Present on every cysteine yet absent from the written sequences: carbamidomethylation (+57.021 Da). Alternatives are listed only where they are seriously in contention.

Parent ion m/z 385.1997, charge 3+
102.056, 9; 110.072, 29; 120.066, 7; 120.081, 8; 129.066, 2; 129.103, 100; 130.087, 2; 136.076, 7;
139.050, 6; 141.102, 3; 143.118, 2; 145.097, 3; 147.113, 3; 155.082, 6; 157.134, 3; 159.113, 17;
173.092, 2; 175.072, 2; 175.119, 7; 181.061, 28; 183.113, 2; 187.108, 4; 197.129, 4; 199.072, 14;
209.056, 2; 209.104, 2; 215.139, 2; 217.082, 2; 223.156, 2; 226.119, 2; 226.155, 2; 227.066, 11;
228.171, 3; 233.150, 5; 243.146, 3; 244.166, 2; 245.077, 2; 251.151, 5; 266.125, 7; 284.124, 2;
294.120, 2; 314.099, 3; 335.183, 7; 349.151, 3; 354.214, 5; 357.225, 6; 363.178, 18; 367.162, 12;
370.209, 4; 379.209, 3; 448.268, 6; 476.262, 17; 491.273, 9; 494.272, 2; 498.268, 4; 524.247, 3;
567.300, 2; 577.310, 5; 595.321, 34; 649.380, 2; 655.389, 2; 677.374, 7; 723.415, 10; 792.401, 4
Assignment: EDSVKPGAHLT (secure)
Mods: none
Formula: C49H80N14O18
Monoisotopic mass: 1152.5775 Da
Mass error: -0.2 ppm
Explained intensity: 37%
Bonds covered: 7 of 10
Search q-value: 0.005
Neutral mass: 1152.577 Da
Fragment ions: 120.07: y_1; 233.15: y_2; 370.21: y_3; 498.27: y_5; 595.32: y_6; 723.42: y_7; 245.08: b_2; 215.14: y_2-H2O; 577.31: y_6-H2O; 227.07: b_2-H2O; 314.10: b_3-H2O; 102.06: a_1; 217.08: a_2; 226.12: int PGA; 266.13: int GAH; 354.21: int KPGA; 363.18: int PGAH; 379.21: int GAHL; 476.26: int PGAHL; 110.07: Imm-H

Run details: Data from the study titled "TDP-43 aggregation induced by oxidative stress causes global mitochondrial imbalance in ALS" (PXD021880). The sample material stems from Mus musculus. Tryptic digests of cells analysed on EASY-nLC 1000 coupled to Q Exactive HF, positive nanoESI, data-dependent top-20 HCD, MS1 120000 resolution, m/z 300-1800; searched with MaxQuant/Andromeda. For digestion, trypsin was used. Instrument: Q Exactive HF. Note that fragments of known charge are reported as if singly charged.